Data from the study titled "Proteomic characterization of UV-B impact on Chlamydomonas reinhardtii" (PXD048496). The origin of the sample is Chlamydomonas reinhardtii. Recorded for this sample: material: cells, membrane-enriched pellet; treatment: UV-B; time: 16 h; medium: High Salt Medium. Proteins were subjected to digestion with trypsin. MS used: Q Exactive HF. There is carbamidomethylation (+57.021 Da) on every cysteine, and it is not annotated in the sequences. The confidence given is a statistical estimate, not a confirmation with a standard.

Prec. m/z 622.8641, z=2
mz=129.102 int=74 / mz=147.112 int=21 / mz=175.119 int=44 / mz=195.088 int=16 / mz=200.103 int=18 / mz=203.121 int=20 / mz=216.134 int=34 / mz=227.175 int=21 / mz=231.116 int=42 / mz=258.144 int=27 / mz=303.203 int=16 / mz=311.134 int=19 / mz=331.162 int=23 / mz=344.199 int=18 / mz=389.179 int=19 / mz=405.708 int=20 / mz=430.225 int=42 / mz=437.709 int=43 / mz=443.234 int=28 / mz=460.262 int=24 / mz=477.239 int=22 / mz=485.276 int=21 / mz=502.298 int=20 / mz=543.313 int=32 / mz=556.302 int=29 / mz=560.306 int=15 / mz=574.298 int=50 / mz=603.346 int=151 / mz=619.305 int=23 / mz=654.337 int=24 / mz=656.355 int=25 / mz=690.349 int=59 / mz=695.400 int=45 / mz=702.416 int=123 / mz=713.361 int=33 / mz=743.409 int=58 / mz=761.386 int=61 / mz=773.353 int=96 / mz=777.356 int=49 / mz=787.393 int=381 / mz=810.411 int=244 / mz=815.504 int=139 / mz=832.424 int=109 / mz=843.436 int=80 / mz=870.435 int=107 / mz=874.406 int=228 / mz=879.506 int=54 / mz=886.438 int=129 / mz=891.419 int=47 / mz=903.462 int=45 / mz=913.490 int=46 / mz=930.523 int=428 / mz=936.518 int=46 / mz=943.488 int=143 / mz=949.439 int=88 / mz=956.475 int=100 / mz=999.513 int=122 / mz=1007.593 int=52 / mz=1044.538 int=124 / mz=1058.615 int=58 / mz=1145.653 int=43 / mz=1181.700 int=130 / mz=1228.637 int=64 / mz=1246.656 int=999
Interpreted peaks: 129.102 y1-H2O; 147.112 y1; 258.144 y2-NH3; 331.162 internal SKD; 430.225 b4; 485.276 y4-NH3; 502.298 y4; 543.313 b5; 603.346 y5; 702.416 y6; 815.504 y7; 913.490 y8-NH3; 930.523 y8; 1058.615 y9; 1145.653 y10
Sequence: VSKDLVTNLQK
Certainty: 99%
Modified residues: none; Chemical formula: C54H97N15O18; Monoisotopic mass: 1243.7136 Da; Mass error: +0.0 ppm; Matched intensity: 23%; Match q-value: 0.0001; Taxon: Chlamydomonas reinhardtii; Precursor neutral mass: 1243.714 Da; Order not shown by the fragments: N8-Q10